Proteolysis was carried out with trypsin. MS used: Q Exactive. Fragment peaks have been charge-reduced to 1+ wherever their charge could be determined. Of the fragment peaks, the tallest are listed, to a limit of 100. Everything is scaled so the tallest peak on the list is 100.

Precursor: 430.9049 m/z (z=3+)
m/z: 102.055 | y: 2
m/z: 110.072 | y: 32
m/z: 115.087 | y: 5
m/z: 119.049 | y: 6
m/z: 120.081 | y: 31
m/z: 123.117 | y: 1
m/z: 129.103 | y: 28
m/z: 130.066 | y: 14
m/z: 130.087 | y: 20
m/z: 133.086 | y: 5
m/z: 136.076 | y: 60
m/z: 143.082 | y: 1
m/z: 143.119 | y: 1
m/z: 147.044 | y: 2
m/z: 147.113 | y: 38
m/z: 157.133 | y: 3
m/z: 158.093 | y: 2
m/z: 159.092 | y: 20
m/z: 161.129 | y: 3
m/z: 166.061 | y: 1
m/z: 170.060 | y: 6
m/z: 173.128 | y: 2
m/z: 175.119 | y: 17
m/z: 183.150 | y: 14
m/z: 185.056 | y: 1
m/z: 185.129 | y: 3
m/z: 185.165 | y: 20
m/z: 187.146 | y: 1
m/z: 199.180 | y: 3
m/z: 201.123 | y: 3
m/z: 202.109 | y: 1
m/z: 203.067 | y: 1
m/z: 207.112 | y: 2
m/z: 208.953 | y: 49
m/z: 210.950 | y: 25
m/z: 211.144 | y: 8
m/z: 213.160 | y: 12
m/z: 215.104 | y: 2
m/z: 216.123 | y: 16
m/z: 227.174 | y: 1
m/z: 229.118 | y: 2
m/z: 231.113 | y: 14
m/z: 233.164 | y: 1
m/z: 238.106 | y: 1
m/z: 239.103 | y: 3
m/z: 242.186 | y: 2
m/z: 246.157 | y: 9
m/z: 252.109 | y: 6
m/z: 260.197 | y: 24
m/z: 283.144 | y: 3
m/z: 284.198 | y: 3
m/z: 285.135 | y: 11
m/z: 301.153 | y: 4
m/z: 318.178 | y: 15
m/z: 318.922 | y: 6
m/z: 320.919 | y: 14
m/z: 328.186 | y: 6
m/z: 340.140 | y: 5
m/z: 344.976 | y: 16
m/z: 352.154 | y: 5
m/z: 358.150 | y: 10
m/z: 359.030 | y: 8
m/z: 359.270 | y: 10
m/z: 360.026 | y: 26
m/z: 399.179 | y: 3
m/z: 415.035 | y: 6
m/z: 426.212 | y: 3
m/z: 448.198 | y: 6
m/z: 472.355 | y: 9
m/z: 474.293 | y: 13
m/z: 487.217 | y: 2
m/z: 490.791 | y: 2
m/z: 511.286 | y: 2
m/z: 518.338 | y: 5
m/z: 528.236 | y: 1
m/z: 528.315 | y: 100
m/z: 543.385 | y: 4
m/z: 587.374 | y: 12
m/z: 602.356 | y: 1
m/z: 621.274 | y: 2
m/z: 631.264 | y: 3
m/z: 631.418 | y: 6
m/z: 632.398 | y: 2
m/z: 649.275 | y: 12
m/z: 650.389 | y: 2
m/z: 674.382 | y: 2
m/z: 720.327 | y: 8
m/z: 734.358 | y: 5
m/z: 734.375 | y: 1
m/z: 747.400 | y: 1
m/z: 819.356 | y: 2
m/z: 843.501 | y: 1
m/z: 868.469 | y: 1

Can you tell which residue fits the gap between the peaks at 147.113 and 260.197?
The observed gap, 113.084, agrees with the residue mass of leucine or isoleucine (L/I), 113.084.

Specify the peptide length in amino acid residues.
It contains 10 residues.

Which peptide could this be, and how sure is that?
{"YFHNWAIVIK": "99%"}

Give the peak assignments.
  110.072 imm H
  120.081 imm F
  129.103 y1-H2O
  130.087 y1-NH3
  136.076 imm Y
  147.113 y1
  159.092 imm W
  242.186 y2-H2O
  260.197 y2
  283.144 a2
  284.198 internal AIV
  359.270 y3
  399.179 internal FHN
  448.198 b3
  472.355 y4
  490.791 y8(2+)
  543.385 y5
  819.356 b6
  843.501 y7

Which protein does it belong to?
MIF4G domain-containing protein (Tb08.29H22.940, Q57VY5), residues 518 to 527.